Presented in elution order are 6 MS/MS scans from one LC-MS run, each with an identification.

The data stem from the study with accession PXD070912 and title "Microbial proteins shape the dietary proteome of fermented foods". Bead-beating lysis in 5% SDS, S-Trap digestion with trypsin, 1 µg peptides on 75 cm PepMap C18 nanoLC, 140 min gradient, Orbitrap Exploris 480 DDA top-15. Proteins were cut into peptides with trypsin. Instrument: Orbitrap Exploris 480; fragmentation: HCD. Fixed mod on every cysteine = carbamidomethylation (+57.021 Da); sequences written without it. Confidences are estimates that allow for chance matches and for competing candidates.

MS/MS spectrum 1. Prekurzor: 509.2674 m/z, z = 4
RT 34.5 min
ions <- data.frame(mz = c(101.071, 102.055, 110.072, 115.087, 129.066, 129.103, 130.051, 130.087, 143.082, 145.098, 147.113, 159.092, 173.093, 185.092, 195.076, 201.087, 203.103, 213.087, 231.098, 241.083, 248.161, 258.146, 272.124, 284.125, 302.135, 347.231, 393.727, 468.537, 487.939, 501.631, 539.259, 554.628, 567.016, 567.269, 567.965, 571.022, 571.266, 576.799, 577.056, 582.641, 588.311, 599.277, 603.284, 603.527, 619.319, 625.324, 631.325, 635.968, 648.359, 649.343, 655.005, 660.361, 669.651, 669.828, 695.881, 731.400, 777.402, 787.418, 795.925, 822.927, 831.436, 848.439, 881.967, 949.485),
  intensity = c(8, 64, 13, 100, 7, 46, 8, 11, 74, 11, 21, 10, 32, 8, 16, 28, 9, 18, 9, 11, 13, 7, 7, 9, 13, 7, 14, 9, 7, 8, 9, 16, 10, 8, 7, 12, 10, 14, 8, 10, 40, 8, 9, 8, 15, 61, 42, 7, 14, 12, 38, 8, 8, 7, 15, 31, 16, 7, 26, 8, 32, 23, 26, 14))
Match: AAETAEAAKNKTAETAEVTK [confident, 99%]
PTMs: none
Order taken from the database: K9-K11, T15-E17
Peak labels: y1 at 147.113 | y2 at 248.161 | y3 at 347.231 | y6 at 648.359 | y7 at 777.402 | y8 at 848.439 | y9 at 949.485 | y12²⁺ at 660.361 | y13²⁺ at 695.881 | y14²⁺ at 731.400 | y14³⁺ at 487.939 | y15²⁺ at 795.925 | y16²⁺ at 831.436 | y16³⁺ at 554.628 | y17²⁺ at 881.967 | y17³⁺ at 588.311 | y18³⁺ at 631.325 | y19³⁺ at 655.005 | b2 at 143.082 | b3 at 272.124 | y1-H2O at 129.103 | y1-NH3 at 130.087 | y15-NH3²⁺ at 787.418 | y16-NH3²⁺ at 822.927 | a2 at 115.087 | internal TA-CO at 145.098 | internal TA at 173.093 | internal AE at 201.087 | internal ET-CO at 203.103 | internal ET-H2O at 213.087 | internal ET at 231.098 | internal AET-H2O at 284.125 | internal AET at 302.135 | imm E at 102.055

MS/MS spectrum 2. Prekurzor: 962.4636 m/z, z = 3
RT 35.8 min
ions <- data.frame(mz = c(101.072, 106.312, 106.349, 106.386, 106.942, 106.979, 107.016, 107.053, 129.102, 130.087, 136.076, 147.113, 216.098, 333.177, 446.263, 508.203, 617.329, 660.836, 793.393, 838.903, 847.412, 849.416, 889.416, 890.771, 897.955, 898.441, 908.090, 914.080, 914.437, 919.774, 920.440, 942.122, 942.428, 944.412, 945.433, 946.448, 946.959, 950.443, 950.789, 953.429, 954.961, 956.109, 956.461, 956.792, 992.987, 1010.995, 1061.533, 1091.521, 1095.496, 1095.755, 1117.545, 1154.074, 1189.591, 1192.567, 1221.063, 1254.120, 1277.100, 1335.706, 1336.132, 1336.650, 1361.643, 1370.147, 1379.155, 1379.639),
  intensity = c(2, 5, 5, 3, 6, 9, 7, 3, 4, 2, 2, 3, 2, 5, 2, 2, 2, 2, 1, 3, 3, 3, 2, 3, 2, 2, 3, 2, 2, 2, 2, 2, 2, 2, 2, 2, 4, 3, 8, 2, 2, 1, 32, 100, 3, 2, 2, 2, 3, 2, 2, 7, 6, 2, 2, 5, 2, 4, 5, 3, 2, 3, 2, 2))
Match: QSYEAGQTKGRTEEKTNQTMGNIGEK [confident, 99%]
PTMs: none
Order taken from the database: G6-Q7, G10-E14, T19-M20, G21-N22, G24-E25
Peak labels: y1 at 147.113 | y3 at 333.177 | y4 at 446.263 | y6 at 617.329 | y8 at 849.416 | y10 at 1091.521 | y11 at 1192.567 | y12²⁺ at 660.836 | y17²⁺ at 946.959 | y18²⁺ at 1010.995 | y19²⁺ at 1061.533 | y21²⁺ at 1154.074 | y22²⁺ at 1189.591 | y23²⁺ at 1254.120 | y24³⁺ at 890.771 | y25²⁺ at 1379.155 | y25³⁺ at 919.774 | b2 at 216.098 | b4 at 508.203 | b15²⁺ at 847.412 | b17²⁺ at 954.961 | b23²⁺ at 1277.100 | b25²⁺ at 1370.147 | y1-H2O at 129.102 | y1-NH3 at 130.087 | b15-NH3²⁺ at 838.903 | b16-NH3²⁺ at 889.416 | b17-NH3²⁺ at 946.448 | b25-NH3²⁺ at 1361.643 | a1 at 101.072 | precursor-H2O³⁺ at 956.461 | precursor-NH3³⁺ at 956.792 | imm Y at 136.076

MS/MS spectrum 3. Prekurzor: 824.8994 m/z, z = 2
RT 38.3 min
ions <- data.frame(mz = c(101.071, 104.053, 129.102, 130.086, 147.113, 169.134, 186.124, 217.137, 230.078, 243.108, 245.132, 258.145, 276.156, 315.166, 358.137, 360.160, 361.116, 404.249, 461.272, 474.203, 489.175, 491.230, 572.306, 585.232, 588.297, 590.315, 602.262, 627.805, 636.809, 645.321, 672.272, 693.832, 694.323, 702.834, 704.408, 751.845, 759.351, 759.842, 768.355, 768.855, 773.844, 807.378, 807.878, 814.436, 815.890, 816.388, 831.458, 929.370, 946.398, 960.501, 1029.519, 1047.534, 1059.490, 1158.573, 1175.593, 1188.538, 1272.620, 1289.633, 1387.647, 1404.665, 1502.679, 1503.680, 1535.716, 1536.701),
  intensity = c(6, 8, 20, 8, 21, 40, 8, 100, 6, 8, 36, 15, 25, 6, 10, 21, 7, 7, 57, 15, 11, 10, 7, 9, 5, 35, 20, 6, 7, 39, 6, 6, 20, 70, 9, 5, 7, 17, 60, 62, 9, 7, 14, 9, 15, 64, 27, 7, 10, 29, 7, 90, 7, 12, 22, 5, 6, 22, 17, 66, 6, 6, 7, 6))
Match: IMDNQSEQLEGKEK [confident, 99%]
PTMs: none
Order taken from the database: none
Peak labels: y1 at 147.113 | y2 at 276.156 | y3 at 404.249 | y4 at 461.272 | y5 at 590.315 | y7 at 831.458 | y8 at 960.501 | y9 at 1047.534 | y10 at 1175.593 | y10²⁺ at 588.297 | y11 at 1289.633 | y11²⁺ at 645.321 | y12 at 1404.665 | y12²⁺ at 702.834 | y13 at 1535.716 | y13²⁺ at 768.355 | b2 at 245.132 | b3 at 360.160 | b4 at 474.203 | b5 at 602.262 | b8 at 946.398 | b13 at 1502.679 | b13²⁺ at 751.845 | y1-H2O at 129.102 | y1-NH3 at 130.086 | y2-H2O at 258.145 | y5-H2O at 572.306 | y7-NH3 at 814.436 | y9-H2O at 1029.519 | y10-NH3 at 1158.573 | y11-NH3 at 1272.620 | y11-NH3²⁺ at 636.809 | y12-NH3 at 1387.647 | y12-H2O²⁺ at 693.832 | y12-NH3²⁺ at 694.323 | y13-H2O²⁺ at 759.351 | y13-NH3²⁺ at 759.842 | b5-NH3 at 585.232 | b6-NH3 at 672.272 | b8-NH3 at 929.370 | a2 at 217.137 | precursor-H2O²⁺ at 815.890 | precursor-NH3²⁺ at 816.388 | internal GK at 186.124 | internal DN at 230.078 | internal NQ at 243.108 | internal EGK at 315.166 | internal DNQ at 358.137 | internal MDN at 361.116 | internal MDNQ at 489.175 | imm Q at 101.071 | imm M at 104.053 | y13²⁺ isotope at 768.855 | b13 isotope at 1503.680

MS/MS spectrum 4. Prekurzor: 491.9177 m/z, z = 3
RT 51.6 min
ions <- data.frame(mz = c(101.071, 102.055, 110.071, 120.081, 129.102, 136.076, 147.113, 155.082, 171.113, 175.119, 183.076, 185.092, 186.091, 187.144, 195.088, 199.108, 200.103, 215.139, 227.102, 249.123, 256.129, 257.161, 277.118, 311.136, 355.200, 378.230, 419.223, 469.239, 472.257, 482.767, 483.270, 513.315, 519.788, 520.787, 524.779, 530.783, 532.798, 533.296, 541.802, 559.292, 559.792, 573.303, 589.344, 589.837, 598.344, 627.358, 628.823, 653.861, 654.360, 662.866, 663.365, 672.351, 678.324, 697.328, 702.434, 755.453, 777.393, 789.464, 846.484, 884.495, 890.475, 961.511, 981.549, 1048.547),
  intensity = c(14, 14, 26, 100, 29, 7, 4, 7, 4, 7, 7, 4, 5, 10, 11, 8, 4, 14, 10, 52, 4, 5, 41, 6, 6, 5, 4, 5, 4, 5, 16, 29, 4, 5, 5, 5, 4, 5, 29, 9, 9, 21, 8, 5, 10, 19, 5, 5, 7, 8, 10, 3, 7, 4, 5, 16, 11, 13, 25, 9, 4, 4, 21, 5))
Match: EAQPSAIVDEMRK [probable, 90%]
PTMs: none
Order taken from the database: E1-Q3, D9-R12
Peak labels: y1 at 147.113 | y5 at 678.324 | y6 at 777.393 | y7 at 890.475 | y8 at 961.511 | y9 at 1048.547 | y9²⁺ at 524.779 | y10²⁺ at 573.303 | y1-H2O at 129.102 | y8-H2O²⁺ at 472.257 | y11-NH3²⁺ at 628.823 | b2-H2O at 183.076 | b3-H2O at 311.136 | a1 at 102.055 | imm Q at 101.071
Likely also present: HGSLGFLPR [z=2] - y1 at 175.119 | b2 at 195.088 | y5 at 589.344 | y6 at 702.434 | y7 at 789.464 | y8 at 846.484

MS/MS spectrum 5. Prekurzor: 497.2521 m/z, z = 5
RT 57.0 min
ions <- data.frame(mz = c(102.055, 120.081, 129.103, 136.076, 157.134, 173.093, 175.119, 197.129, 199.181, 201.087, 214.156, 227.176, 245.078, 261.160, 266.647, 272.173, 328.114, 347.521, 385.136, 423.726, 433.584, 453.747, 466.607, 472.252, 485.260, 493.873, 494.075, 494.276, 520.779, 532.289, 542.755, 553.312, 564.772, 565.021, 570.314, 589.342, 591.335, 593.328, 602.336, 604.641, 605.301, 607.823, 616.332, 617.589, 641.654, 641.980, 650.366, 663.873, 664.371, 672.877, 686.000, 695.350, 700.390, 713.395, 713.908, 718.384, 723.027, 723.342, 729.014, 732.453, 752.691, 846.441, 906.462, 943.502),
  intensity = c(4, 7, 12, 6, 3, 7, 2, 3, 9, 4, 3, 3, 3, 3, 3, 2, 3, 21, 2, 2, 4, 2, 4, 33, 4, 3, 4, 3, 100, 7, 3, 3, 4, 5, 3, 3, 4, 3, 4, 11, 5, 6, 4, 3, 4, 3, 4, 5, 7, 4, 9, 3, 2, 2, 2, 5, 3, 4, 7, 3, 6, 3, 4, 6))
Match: ILAEDEPEKYQSHFSEYIKR [probable, 90%]
PTMs: none
Order taken from the database: D5-E6, P7-K19
Peak labels: y1 at 175.119 | y14²⁺ at 906.462 | y14³⁺ at 604.641 | y16³⁺ at 686.000 | y17³⁺ at 729.014 | y18³⁺ at 752.691 | b2 at 227.176 | a2 at 199.181 | imm E at 102.055 | imm F at 120.081 | imm Y at 136.076

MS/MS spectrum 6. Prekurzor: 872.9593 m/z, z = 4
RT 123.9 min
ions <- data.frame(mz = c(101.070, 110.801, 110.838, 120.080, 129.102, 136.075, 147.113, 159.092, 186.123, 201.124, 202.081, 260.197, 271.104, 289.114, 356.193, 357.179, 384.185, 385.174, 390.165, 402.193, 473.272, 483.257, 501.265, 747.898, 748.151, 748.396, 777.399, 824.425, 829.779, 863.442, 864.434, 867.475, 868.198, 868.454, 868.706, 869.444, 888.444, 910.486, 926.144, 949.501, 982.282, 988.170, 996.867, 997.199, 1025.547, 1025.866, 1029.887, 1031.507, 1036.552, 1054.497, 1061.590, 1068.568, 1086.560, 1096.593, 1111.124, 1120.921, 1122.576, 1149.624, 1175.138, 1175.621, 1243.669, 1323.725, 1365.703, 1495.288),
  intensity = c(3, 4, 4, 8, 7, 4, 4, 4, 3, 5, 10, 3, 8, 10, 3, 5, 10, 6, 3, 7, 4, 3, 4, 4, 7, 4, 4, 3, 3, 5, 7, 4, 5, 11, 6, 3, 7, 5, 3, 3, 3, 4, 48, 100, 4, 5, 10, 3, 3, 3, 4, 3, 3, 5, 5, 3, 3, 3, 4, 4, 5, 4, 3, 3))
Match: SNSLVPYELHEVADAKAEVIDDFAKFNLLLK [probable, 90%]
PTMs: none
Order taken from the database: S1-N2, P6-L9, E11-A13, D14-I20, D21-L29
Peak labels: y1 at 147.113 | y2 at 260.197 | y11 at 1323.725 | y18²⁺ at 1025.547 | y21²⁺ at 1175.138 | y22²⁺ at 1243.669 | y26³⁺ at 996.867 | y27³⁺ at 1029.887 | y29³⁺ at 1096.593 | b2 at 202.081 | b3 at 289.114 | b4 at 402.193 | b5 at 501.265 | y1-H2O at 129.102 | b3-H2O at 271.104 | b4-H2O at 384.185 | b4-NH3 at 385.174 | b5-H2O at 483.257 | b10-H2O at 1122.576 | a5 at 473.272 | precursor-H2O⁴⁺ at 868.454 | precursor-NH3⁴⁺ at 868.706 | internal SL at 201.124 | internal VADA at 357.179 | internal PYE at 390.165 | imm F at 120.080 | imm Y at 136.075 | y26³⁺ isotope at 997.199